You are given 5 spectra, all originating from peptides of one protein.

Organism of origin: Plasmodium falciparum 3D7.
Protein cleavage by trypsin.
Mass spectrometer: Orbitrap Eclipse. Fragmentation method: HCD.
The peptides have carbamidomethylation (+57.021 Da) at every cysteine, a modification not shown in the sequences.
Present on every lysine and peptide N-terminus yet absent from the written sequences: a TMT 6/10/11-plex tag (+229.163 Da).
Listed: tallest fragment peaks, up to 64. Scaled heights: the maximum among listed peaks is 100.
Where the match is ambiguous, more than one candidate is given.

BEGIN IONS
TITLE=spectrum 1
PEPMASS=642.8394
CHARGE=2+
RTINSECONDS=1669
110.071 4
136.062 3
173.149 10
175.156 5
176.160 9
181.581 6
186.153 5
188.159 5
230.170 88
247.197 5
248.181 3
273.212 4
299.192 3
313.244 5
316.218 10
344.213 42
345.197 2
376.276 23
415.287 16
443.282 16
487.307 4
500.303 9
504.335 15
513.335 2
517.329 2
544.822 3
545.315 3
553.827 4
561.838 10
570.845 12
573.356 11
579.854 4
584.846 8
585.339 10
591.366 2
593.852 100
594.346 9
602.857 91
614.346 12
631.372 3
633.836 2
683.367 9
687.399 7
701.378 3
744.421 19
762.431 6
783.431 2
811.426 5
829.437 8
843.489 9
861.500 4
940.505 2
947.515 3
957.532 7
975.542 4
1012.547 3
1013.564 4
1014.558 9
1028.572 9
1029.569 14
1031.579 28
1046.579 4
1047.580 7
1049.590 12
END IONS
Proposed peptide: NVGNS(+79.97)QK
Reliability: 0.99
Labelled peaks:
mz,ion
230.17,intact tag
316.22,a1
344.21,b1
376.28,y1
415.29,a2
443.28,b2
487.31,y2-NH3
500.30,b3
504.34,y2
573.36,y3-H3PO4
593.85,prec-H3PO4++
614.35,b4
633.84,prec-H2O++
683.37,b5-H3PO4
687.40,y4-H3PO4
744.42,y5-H3PO4
811.43,b6-H3PO4
843.49,y6-H3PO4

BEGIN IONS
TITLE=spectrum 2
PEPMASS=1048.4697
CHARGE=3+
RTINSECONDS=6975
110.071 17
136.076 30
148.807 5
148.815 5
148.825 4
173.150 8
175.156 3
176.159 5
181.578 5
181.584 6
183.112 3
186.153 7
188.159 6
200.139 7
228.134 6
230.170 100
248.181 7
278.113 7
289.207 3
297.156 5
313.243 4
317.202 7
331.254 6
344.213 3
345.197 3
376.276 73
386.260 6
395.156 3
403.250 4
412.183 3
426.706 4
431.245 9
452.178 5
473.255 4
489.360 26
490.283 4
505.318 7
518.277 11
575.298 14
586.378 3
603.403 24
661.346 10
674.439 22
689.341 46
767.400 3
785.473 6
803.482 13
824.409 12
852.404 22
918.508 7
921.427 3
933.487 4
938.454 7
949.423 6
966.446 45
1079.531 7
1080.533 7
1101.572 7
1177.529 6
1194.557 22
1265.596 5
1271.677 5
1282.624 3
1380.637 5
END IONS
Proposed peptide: SNSGNYNIDANLS(+79.97)DGIS(+79.97)NDEANLK
Reliability: 0.99
Labelled peaks:
mz,ion
136.08,imm(Y)
200.14,internal NI-CO
228.13,internal NI
230.17,intact tag
278.11,internal NY
289.21,a1
317.20,b1
376.28,y1
403.25,a2
431.25,b2
489.36,y2
490.28,a3
518.28,b3
575.30,b4
586.38,y3-NH3
603.40,y3
661.35,a5
674.44,y4
689.34,b5
785.47,y5-H2O
803.48,y5
824.41,a6
852.40,b6
918.51,y6
938.45,a7
949.42,b7-NH3
966.45,b7
1079.53,b8
1080.53,b8 13C
1101.57,y8-H3PO4
1177.53,b9-NH3
1194.56,b9
1265.60,b10
1271.68,y10-H3PO4

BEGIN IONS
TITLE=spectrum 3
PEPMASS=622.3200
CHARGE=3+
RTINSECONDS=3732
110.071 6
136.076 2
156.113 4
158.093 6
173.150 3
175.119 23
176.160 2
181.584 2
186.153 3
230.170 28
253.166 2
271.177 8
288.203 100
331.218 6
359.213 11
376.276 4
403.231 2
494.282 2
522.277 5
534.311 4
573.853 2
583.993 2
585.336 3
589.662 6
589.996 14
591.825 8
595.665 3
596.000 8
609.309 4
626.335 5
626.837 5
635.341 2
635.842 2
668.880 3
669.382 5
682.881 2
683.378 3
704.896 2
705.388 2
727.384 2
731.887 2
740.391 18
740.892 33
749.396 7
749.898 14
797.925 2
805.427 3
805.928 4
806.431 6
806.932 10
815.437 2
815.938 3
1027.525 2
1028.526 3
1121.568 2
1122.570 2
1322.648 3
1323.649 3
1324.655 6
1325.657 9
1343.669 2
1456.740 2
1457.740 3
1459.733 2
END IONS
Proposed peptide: EYSTKDS(+79.97)IDLR
Reliability: 0.99
Labelled peaks:
mz,ion
136.08,imm(Y)
158.09,y1-NH3
175.12,y1
230.17,intact tag
271.18,y2-NH3
288.20,y2
331.22,a1
359.21,b1
403.23,y3
494.28,a2
522.28,b2
534.31,b5++
585.34,y5-H3PO4
589.66,prec-H3PO4+++
591.83,b6++
609.31,b3
626.34,b7-H3PO4++
626.84,b7-H3PO4++ 13C
682.88,b8-H3PO4++
683.38,b8-H3PO4++ 13C
740.39,b9-H3PO4++
1325.66,y9-H2O
1343.67,y9

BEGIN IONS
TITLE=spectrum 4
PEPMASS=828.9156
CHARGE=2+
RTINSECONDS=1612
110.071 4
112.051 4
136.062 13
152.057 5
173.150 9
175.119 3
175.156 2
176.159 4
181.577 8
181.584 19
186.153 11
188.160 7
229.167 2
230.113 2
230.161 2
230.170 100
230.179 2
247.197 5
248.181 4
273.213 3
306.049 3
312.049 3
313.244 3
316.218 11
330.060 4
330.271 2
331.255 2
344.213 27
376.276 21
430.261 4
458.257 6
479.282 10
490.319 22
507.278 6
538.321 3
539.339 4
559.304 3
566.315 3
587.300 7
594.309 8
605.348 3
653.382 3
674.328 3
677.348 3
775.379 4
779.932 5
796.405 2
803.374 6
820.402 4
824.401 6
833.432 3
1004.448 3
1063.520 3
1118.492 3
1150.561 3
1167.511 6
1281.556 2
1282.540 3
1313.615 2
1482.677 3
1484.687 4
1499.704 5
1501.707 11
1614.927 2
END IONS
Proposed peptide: NYSTENNDNK
Reliability: 0.99
Labelled peaks:
mz,ion
230.17,intact tag
316.22,a1
344.21,b1
376.28,y1
479.28,a2
490.32,y2
507.28,b2
566.32,a3
594.31,b3
605.35,y3
677.35,b4-H2O
796.41,a5
820.40,prec-NH3++
824.40,b5
833.43,y5
1063.52,y7
1150.56,y8
1167.51,b8
1281.56,b9
1313.62,y9

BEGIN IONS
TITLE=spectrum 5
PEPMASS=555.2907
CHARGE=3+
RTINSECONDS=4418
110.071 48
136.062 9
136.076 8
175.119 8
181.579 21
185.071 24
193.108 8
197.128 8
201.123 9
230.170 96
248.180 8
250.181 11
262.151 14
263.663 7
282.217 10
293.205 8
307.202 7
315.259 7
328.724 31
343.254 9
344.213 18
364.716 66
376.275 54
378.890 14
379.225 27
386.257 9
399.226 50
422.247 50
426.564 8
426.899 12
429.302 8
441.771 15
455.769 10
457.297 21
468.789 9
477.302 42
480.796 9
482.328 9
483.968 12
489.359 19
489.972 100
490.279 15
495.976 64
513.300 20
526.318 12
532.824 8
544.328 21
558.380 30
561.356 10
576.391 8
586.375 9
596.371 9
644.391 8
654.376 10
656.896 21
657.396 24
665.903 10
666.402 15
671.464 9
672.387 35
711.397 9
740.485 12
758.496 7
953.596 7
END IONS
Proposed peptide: IRNDS(+79.97)LS(+79.97)IK
Reliability: 0.99
Labelled peaks:
mz,ion
230.17,intact tag
250.18,b2++
307.20,b3++
315.26,a1
343.25,b1
364.72,b4++
376.28,y1
399.23,b5-H3PO4++
455.77,b6-H3PO4++
482.33,b2-NH3
489.36,y2
558.38,y3-H3PO4
596.37,b3-NH3
671.46,y4-H3PO4
711.40,b4-NH3

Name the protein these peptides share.
Uncharacterized protein (PF3D7_0825000, C0H4X7).